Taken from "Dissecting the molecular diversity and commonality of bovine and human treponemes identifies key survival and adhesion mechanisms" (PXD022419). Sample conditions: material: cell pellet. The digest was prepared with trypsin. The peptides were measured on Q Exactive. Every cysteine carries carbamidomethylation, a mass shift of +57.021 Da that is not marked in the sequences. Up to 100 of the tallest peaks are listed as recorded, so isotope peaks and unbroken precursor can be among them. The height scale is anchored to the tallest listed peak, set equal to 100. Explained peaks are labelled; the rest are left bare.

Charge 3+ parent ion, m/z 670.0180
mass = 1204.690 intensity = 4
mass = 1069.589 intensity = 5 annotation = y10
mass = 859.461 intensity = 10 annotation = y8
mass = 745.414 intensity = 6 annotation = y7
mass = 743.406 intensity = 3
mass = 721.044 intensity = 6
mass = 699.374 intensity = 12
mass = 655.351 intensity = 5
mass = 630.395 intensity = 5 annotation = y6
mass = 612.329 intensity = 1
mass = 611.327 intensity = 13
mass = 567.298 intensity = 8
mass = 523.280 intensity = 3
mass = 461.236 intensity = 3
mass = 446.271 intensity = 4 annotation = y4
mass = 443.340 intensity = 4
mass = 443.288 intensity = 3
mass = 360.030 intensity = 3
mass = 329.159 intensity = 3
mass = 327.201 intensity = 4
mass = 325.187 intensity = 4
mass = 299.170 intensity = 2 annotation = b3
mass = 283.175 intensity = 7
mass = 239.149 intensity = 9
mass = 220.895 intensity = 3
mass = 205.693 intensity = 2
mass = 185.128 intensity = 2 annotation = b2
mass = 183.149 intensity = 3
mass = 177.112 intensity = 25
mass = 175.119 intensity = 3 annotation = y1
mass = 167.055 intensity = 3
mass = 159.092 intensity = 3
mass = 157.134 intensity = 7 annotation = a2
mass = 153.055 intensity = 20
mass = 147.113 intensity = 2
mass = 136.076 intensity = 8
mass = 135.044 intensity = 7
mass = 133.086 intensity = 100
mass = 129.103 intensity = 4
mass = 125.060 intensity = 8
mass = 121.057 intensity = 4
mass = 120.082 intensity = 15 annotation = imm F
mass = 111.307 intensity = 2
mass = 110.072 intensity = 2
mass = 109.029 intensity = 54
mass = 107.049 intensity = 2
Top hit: ALNFMFTNPLNDAIITGR
Probability: 90%
Modified residues: none | Molecular formula: C90H142N24O26S | Precursor mass error: +3.7 ppm | Explained intensity: 15% | Protein match: Uncharacterized protein (FUT82_09000, A0A0B7GVG6) | Order not fixed by the main ion series: A1-L2, F4-N8, P9-L10, A13-I14, I15-G17